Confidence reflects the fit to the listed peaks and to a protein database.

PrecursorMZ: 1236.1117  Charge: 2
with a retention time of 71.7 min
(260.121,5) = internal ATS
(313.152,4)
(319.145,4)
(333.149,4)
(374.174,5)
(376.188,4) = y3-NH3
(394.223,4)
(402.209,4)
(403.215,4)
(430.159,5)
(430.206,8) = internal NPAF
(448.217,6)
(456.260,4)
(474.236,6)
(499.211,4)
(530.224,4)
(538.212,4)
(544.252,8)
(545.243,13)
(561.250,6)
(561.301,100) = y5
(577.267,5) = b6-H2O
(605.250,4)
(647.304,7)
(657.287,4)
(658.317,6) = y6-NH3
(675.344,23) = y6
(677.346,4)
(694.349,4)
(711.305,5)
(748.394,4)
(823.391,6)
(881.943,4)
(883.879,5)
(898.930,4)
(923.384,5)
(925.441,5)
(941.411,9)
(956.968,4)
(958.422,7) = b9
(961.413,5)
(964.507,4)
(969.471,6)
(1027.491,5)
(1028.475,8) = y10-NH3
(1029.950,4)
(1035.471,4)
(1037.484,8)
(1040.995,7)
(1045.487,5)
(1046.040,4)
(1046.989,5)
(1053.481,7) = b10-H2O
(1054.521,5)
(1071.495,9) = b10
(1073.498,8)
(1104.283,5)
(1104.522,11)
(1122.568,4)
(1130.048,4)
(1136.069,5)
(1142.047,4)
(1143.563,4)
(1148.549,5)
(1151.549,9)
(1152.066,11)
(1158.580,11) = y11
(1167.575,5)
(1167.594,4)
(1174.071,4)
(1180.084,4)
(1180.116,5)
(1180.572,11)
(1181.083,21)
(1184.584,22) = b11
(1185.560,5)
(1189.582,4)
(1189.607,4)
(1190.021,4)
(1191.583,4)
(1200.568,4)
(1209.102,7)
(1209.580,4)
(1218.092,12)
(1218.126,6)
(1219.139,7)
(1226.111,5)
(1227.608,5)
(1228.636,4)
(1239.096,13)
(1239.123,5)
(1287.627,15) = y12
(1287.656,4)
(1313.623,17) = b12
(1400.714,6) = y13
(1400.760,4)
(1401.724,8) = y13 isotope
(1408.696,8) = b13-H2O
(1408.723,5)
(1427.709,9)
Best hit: ATYATSDFTLLELNNAANPAFNL
Confidence: 90%
Formula: C111H167N27O37
Theoretical neutral mass: 2470.2016 Da
Precursor error: +2.9 ppm
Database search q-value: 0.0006
From protein: Protease 1 (P15636)
Residues: 312-334
Protein's organism: Achromobacter lyticus
Termini: one end was not made by the enzyme

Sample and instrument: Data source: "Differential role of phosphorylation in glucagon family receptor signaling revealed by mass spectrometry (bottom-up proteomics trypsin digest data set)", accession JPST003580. Organism(s): Homo sapiens. Recorded for this sample: strain: FreeStyle 293-F; material: cells; treatment: glucagon (1-29); dose: 1 µM; time: 10 min. The protease here was trypsin.